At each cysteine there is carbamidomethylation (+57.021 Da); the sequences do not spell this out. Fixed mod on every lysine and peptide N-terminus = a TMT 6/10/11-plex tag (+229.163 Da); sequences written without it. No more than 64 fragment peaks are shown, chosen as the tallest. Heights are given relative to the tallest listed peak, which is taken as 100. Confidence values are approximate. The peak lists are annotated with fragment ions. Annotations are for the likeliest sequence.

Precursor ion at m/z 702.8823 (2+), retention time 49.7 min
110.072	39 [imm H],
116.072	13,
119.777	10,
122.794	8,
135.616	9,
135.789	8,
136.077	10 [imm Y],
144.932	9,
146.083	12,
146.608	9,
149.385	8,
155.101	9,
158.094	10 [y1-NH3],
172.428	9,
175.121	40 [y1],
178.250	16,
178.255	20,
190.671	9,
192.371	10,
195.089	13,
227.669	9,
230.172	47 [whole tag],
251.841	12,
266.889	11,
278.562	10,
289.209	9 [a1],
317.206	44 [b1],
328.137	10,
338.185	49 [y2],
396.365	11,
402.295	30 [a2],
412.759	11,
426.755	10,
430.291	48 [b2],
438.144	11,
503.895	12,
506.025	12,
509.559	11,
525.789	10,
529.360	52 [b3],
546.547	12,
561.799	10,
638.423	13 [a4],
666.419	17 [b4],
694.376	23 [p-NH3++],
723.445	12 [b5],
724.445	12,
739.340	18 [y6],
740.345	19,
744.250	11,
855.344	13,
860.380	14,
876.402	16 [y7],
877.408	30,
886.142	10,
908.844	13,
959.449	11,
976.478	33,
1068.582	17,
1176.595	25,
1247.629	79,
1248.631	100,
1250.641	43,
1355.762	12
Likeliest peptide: SIVHGQSEYR
Reliability: near certain
Other candidates: nothing close
PTMs: only the fixed ones | Calculated mass: 1403.7360 Da | Mass error: +10.0 ppm | Taxon: Desulfitobacterium hafniense | Residues whose order the peaks leave open: Q6-E8

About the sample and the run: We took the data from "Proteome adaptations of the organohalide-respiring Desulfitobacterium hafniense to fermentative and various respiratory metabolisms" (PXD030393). Sample organism: Desulfitobacterium hafniense DCB-2. Recorded for this sample: strain: DCB-2; material: cells; extract: OFF-Gel peptide fraction; fraction: 09. Proteolysis: trypsin. The fragmentation method was HCD, and the measurements were made on Orbitrap Fusion Lumos.